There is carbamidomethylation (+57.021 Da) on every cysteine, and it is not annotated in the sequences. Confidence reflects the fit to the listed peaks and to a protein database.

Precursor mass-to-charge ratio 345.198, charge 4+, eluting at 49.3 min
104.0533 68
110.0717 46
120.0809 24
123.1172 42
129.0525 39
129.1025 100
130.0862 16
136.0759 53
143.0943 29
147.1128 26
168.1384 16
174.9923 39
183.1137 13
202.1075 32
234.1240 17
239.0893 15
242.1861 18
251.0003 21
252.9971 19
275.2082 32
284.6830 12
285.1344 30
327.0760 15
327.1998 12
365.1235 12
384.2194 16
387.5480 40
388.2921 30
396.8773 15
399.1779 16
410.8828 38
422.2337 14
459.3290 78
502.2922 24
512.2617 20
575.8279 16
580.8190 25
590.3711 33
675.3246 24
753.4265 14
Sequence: LNFHLYMALKK, 0.99
Modifications: none | Theoretical neutral mass: 1376.7639 Da | Matched intensity: 59% | Bonds covered: 10 of 10 | Taxon: Homo sapiens | Precursor neutral mass: 1376.763 Da | Order not fixed by the main ion series: none
Identified fragments: 147.1128 y1 +K; 275.2082 y2 +K; 388.2921 y3 +L; 459.3290 y4 +A; 590.3711 y5 +M; 753.4265 y6 +Y; 502.2922 y8++ +HL; 575.8279 y9++ +F; 384.2194 y9+++; 422.2337 y10+++ +N; 512.2617 b4; 129.1025 y1-H2O; 130.0862 y1-NH3; 242.1861 internal LK; 285.1344 internal FH; 399.1779 internal NFH; 104.0533 imm(M); 110.0717 imm(H); 120.0809 imm(F); 136.0759 imm(Y)

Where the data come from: Taxonomy: Homo sapiens. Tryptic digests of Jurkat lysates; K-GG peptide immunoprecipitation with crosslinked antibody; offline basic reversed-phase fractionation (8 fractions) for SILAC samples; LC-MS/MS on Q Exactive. enzyme=trypsin. Which fragmentation method? HCD.